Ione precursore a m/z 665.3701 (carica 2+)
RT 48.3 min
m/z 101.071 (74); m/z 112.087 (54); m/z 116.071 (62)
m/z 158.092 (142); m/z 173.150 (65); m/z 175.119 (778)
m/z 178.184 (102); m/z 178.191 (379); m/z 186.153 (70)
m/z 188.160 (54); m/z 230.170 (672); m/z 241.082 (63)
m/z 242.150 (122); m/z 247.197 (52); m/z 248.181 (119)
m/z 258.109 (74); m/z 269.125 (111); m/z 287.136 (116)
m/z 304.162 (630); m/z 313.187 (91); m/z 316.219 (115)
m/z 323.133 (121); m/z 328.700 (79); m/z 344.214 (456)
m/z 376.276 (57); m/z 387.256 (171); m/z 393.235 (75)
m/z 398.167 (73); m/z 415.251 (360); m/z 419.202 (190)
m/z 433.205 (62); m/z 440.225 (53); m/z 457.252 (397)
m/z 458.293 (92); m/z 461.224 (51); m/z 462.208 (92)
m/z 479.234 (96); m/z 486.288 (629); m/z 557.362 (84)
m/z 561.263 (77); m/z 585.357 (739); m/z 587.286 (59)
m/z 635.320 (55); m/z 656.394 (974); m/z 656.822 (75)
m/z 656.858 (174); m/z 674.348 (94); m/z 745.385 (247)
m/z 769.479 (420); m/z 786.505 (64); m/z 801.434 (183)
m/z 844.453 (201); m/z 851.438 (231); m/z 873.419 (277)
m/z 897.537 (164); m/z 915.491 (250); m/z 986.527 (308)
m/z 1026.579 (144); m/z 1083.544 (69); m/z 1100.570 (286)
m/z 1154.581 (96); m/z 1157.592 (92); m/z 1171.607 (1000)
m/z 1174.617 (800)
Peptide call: [TMT6plex]-NAAVALQEER
Est. probability: 99%
PTMs: a TMT 6/10/11-plex tag on the N-terminus
Calculated mass: 1328.7251 Da
Intensity explained: 60%
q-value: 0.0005
Protein match: Isobutyryl-CoA dehydrogenase, mitochondrial (ACAD8, Q9UKU7)
Position in protein: 335-344
Species: Homo sapiens
Observed mass: 1328.726 Da
Order not fixed by the main ion series: none
Peak identities:
m/z 101.071 (74) [Imm-Q]; m/z 112.087 (54) [Imm-R-NH3]; m/z 116.071 (62) [n/a]
m/z 158.092 (142) [y_1-NH3]; m/z 173.150 (65) [n/a]; m/z 175.119 (778) [y_1]
m/z 178.184 (102) [n/a]; m/z 178.191 (379) [n/a]; m/z 186.153 (70) [n/a]
m/z 188.160 (54) [n/a]; m/z 230.170 (672) [cleaved tag]; m/z 241.082 (63) [n/a]
m/z 242.150 (122) [int. LQ]; m/z 247.197 (52) [n/a]; m/z 248.181 (119) [n/a]
m/z 258.109 (74) [int. QE]; m/z 269.125 (111) [n/a]; m/z 287.136 (116) [y_2-NH3]
m/z 304.162 (630) [y_2]; m/z 313.187 (91) [int. ALQ]; m/z 316.219 (115) [a_1]
m/z 323.133 (121) [n/a]; m/z 328.700 (79) [n/a]; m/z 344.214 (456) [b_1]
m/z 376.276 (57) [n/a]; m/z 387.256 (171) [a_2]; m/z 393.235 (75) [n/a]
m/z 398.167 (73) [n/a]; m/z 415.251 (360) [b_2]; m/z 419.202 (190) [n/a]
m/z 433.205 (62) [y_3]; m/z 440.225 (53) [n/a]; m/z 457.252 (397) [n/a]
m/z 458.293 (92) [a_3]; m/z 461.224 (51) [n/a]; m/z 462.208 (92) [n/a]
m/z 479.234 (96) [n/a]; m/z 486.288 (629) [b_3]; m/z 557.362 (84) [a_4]
m/z 561.263 (77) [y_4]; m/z 585.357 (739) [b_4]; m/z 587.286 (59) [n/a]
m/z 635.320 (55) [n/a]; m/z 656.394 (974) [b_5]; m/z 656.822 (75) [n/a]
m/z 656.858 (174) [precursor-NH3++]; m/z 674.348 (94) [y_5]; m/z 745.385 (247) [y_6]
m/z 769.479 (420) [b_6]; m/z 786.505 (64) [n/a]; m/z 801.434 (183) [n/a]
m/z 844.453 (201) [y_7]; m/z 851.438 (231) [n/a]; m/z 873.419 (277) [n/a]
m/z 897.537 (164) [b_7]; m/z 915.491 (250) [y_8]; m/z 986.527 (308) [y_9]
m/z 1026.579 (144) [b_8]; m/z 1083.544 (69) [n/a]; m/z 1100.570 (286) [n/a]
m/z 1154.581 (96) [n/a]; m/z 1157.592 (92) [n/a]; m/z 1171.607 (1000) [n/a]
m/z 1174.617 (800) [n/a]

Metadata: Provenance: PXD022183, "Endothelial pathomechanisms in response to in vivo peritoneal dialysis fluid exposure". Sample from Homo sapiens. Protein cleavage by trypsin. Fragment spectra were generated by HCD and measured on Q Exactive.